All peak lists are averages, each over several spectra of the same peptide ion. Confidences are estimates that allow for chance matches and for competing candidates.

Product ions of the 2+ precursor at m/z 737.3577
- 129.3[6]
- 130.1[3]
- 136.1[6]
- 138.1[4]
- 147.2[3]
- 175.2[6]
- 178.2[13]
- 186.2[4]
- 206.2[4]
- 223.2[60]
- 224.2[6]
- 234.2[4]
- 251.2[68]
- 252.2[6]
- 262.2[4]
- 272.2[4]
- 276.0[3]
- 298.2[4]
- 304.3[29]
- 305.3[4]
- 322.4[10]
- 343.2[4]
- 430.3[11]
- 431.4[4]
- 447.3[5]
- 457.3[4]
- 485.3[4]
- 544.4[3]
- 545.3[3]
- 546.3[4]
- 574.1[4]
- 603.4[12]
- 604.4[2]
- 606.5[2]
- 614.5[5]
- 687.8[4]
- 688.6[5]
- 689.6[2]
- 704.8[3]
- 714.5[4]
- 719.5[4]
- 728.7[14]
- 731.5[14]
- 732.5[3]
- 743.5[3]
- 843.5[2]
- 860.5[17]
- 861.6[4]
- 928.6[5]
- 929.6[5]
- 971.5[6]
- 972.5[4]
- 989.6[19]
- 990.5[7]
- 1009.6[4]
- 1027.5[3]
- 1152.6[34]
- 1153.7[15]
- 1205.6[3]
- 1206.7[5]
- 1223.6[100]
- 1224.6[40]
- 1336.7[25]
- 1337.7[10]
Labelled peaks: 175.2: y1 +R; 447.3: y4 +SAN; 546.3: y5 +V; 603.4: y6 +G; 731.5: y7 +Q; 860.5: y8 +E; 989.6: y9 +E; 1152.6: y10 +Y; 1223.6: y11 +A; 1336.7: y12 +L; 251.2: b2 +HL; 322.4: b3 +A; 485.3: b4 +Y; 614.5: b5 +E; 743.5: b6 +E; 928.6: b8 +QG; 1027.5: b9 +V; 272.2: y2-17; 343.2: y3-17; 430.3: y4-17; 714.5: y7-17; 971.5: y9-18; 1205.6: y11-18; 1206.7: y11-17; 234.2: b2-17; 304.3: b3-18; 1009.6: b9-18; 223.2: a2; 457.3: a4; 728.7: p-18^2+; 431.4: y4-17 M+1; 604.4: y6 M+1; 732.5: y7 M+1; 861.6: y8 M+1; 990.5: y9 M+1; 1153.7: y10 M+1; 1224.6: y11 M+1; 1337.7: y12 M+1
Suggested sequence: HLAYEEQGVSANR, 99%
Modified residues: none | Molecular formula: C62H96N20O22 | Calculated mass: 1472.7008 Da | Share of listed intensity explained: 83% | Cleavages seen: 10 of 12 | Residues whose order the peaks leave open: S10-N12

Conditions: This sample is of Zea mays origin. Method used for fragmentation: HCD. Fragment masses are of low resolution, good to about 0.5 m/z.